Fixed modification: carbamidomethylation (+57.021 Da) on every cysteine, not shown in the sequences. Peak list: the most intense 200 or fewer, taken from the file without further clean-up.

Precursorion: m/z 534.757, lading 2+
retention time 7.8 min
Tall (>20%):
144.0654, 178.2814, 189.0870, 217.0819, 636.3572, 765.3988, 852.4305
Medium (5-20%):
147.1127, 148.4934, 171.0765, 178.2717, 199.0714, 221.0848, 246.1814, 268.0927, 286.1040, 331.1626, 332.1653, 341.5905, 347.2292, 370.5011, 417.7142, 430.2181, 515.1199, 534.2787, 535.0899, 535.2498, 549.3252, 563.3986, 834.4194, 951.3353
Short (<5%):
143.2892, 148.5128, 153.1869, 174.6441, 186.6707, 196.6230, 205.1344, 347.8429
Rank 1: DTSESTTTVK (secure)
Elemental formula: C42H73N11O21 | Monoisotopic mass: 1067.4982 Da | Intensity explained: 64% | Cleavages seen: 7 of 9 | Protein: Isoform 9 of Erbin (ERBIN, Q96RT1-9) | Protein positions: 530-539 | Taxon: Homo sapiens | Observed mass: 1067.499 Da | Stretches of unproven order: D1-T2
Fragment ions:
  147.1127 y1
  189.0870 a2
  199.0714 b2-18
  217.0819 b2
  246.1814 y2
  286.1040 b3-18
  347.2292 y3
  417.7142 y8-18(2+)
  549.3252 y5
  636.3572 y6
  765.3988 y7
  834.4194 y8-18
  852.4305 y8

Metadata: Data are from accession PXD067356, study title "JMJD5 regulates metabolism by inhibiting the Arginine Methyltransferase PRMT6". Species listed for the study: Homo sapiens and Mus musculus. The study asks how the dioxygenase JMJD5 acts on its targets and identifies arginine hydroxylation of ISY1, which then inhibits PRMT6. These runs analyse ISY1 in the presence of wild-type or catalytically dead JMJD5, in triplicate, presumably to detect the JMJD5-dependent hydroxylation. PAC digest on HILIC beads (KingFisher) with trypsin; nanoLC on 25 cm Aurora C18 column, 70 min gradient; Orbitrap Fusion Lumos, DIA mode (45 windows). Recorded for this sample: genotype: JMJD5 wild type. Protein digestion was performed with trypsin. Instrument = Orbitrap Fusion Lumos; fragmentation = HCD.